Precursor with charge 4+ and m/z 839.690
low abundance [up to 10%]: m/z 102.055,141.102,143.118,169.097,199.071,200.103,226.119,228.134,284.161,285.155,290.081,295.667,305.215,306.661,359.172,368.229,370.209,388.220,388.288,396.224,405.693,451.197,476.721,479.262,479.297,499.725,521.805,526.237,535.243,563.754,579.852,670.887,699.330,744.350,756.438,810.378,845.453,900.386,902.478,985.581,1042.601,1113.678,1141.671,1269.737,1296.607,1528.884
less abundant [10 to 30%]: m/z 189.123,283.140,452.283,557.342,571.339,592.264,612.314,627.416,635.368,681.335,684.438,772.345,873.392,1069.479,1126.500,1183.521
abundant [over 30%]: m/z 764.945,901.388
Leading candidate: (+304.21)-FC(+57.02)C(+57.02)EPAGGLTSLTEPPK(+304.21)GPGFGVQAGL
Chance of being right: 99%
Other contenders: nothing close
Elemental formula: C137[13C]14H237N33[15N]4O44S2 | Intensity explained: 66% | Bonds covered: 13 of 26 | Source protein: NADH dehydrogenase [ubiquinone] flavoprotein 2, mitochondrial (Ndufv2, Q9D6J6) | Location: 222-248 | Protein's organism: Mus musculus | Observed mass: 3354.731 Da
Identified fragments:
b4: 901.388
y13(2+): 764.945
b2: 612.314
b8: 1183.521
b1: 452.283
b3: 772.345
b6: 1069.479
internal-PAGG: 283.140
internal-PPK(+304.21): 627.416
a4: 873.392
y2: 189.123
b7: 1126.500
internal-PPK(+304.21)G: 684.438
whole tag: 305.215
internal-PAG: 226.119
y13: 1528.884
b9: 1296.607
y4-H2O: 370.209
internal-PAGGL: 396.224
y9: 845.453
internal-PA: 169.097
a3: 744.350
imm(E): 102.055
internal-QA: 200.103
internal-C(+57.02)E: 290.081
internal-GVQ: 285.155
y10: 902.478
y4: 388.220
internal-VQ: 228.134
y13-NH3(2+): 756.438
internal-PA-CO: 141.102
internal-GPGF: 359.172

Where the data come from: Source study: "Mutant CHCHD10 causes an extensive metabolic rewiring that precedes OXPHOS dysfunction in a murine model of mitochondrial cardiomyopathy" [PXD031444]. Source organism: Mus musculus. Conditions of this sample: material: heart. Enzyme used for proteolysis: trypsin. Fragmentation was carried out by HCD, with Orbitrap Fusion Lumos as the instrument.